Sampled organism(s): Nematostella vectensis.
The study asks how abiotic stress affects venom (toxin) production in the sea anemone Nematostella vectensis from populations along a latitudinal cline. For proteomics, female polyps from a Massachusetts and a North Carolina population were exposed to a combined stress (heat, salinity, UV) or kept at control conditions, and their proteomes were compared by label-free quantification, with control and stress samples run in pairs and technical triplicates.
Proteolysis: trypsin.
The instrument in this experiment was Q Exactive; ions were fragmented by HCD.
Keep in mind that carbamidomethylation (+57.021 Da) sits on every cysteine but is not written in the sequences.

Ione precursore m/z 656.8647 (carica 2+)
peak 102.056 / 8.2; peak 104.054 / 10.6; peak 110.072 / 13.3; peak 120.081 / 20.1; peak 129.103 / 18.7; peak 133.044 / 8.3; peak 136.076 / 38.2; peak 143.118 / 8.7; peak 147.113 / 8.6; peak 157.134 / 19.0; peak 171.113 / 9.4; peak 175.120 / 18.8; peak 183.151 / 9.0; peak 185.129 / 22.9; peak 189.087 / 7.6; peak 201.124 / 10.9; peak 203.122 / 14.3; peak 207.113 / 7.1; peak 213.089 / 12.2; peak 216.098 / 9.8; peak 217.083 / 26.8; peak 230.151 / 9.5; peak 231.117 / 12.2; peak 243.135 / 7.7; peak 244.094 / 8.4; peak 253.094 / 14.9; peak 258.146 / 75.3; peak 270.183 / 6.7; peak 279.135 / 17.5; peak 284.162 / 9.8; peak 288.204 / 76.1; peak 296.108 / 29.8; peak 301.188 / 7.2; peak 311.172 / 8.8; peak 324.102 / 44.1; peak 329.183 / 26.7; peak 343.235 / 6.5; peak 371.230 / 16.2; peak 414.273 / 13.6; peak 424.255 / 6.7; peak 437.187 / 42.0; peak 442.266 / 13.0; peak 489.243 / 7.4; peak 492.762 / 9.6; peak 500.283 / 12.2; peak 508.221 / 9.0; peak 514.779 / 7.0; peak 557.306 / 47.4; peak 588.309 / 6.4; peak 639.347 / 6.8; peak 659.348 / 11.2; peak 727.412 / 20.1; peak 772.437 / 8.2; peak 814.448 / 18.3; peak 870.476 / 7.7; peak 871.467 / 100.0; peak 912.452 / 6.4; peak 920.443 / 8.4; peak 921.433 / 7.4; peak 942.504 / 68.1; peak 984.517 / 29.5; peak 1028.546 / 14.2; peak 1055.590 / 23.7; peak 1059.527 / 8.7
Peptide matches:
- SGILAGSAVGPDIR | 0.90
Modifications: none
Calculated mass: 1311.7147 Da
Intensity explained: 54%
Cleavages seen: 9 of 13
From protein: Malate dehydrogenase (NEMVEDRAFT_v1g202059, A7RTU3)
Neutral mass: 1311.715 Da
Cleavage: one end was not made by the enzyme
Residues whose order the peaks leave open: S1-I3, A8-V9, P11-D12
Annotation:
175.120 y1+
288.204 y2+
500.283 y4+
557.306 y5+
727.412 y7+
814.448 y8+
871.467 y9+
942.504 y10+
1055.590 y11+
258.146 b3+
371.230 b4+
442.266 b5+
424.255 b5-H2O+
639.347 b8-H2O+
230.151 a3+
343.235 a4+
414.273 a5+
143.118 internal-GI-CO
157.134 internal-LA-CO
171.113 internal-GI
185.129 internal-LA
213.089 internal-PD
216.098 internal-AGS
329.183 internal-LAGS